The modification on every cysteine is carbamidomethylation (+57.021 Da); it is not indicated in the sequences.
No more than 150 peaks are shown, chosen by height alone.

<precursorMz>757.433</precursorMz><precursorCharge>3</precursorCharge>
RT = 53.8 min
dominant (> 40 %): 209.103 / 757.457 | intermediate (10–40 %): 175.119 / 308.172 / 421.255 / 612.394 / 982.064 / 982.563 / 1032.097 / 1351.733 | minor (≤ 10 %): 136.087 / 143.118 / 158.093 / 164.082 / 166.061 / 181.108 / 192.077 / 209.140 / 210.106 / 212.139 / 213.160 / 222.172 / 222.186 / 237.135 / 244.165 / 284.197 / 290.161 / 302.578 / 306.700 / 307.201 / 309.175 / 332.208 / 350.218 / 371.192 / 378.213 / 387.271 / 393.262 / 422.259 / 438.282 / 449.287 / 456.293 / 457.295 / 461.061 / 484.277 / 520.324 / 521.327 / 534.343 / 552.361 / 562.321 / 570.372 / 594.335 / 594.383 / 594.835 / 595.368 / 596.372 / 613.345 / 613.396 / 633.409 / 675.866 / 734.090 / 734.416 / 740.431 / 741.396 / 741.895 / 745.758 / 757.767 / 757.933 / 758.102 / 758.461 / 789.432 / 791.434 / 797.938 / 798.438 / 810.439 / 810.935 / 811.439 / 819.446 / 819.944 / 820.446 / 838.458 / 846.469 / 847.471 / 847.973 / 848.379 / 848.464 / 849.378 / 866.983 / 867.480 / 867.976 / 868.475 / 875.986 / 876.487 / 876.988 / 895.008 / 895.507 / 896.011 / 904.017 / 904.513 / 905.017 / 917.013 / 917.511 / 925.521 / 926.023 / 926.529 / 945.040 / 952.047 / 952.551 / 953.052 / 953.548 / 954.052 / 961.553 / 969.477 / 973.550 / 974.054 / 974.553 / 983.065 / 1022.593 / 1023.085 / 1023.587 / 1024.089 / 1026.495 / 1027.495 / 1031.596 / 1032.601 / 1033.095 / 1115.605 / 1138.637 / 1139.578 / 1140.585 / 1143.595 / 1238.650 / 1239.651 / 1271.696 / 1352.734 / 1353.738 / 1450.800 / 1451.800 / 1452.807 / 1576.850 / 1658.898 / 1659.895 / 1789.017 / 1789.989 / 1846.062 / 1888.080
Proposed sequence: AHVIVIGATNRPNSIDPALRR
Match probability: 0.90
Also possible: none in contention
Modifications: none
Calculated mass: 2269.2767 Da
Explained intensity: 55%
Backbone bonds with an ion: 8 of 20
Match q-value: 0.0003
Precursor neutral mass: 2269.277 Da
Residues whose order the peaks leave open: A1-H2, G7-R11, P12-D16, P17-R20
Fragment matches: 175.119 y1, 612.394 y5, 306.700 y5(2+), 1138.637 y10, 819.446 y15(2+), 875.986 y16(2+), 925.521 y17(2+), 982.064 y18(2+), 1031.596 y19(2+), 209.103 b2, 308.172 b3, 421.255 b4, 520.324 b5, 633.409 b6, 1658.898 b16, 158.093 y1-NH3, 595.368 y5-NH3, 810.439 y15-H2O(2+), 810.935 y15-NH3(2+), 866.983 y16-H2O(2+), 867.480 y16-NH3(2+), 917.013 y17-NH3(2+), 973.550 y18-NH3(2+), 1022.593 y19-H2O(2+), 1023.085 y19-NH3(2+), 290.161 b3-H2O, 181.108 a2, 393.262 a4, 209.140 HV-CO internal, 213.160 VI internal, 237.135 HV internal, 350.218 HVI internal, 438.282 PALR internal, 449.287 HVIV internal, 210.106 b2+i, 307.201 y5(2+)+i, 309.175 b3+i, 422.259 b4+i, 521.327 b5+i, 596.372 y5-NH3+i, 613.396 y5+i, 811.439 y15-NH3(2+)+i, 819.944 y15(2+)+i, 820.446 y15(2+)+2i, 867.976 y16-NH3(2+)+i, 868.475 y16-NH3(2+)+2i, 876.487 y16(2+)+i, 876.988 y16(2+)+2i, 917.511 y17-NH3(2+)+i, 926.023 y17(2+)+i, 926.529 y17(2+)+2i, 974.054 y18-NH3(2+)+i, 974.553 y18-NH3(2+)+2i, 982.563 y18(2+)+i, 983.065 y18(2+)+2i, 1023.587 y19-NH3(2+)+i, 1024.089 y19-NH3(2+)+2i, 1032.097 y19(2+)+i, 1032.601 y19(2+)+2i, 1033.095 y19(2+)+3i, 1659.895 b16+i

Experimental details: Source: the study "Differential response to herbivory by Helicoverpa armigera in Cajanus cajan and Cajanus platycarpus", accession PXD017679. The origin of the sample is Cajanus cajan. enzyme=trypsin. The instrument was Q Exactive HF.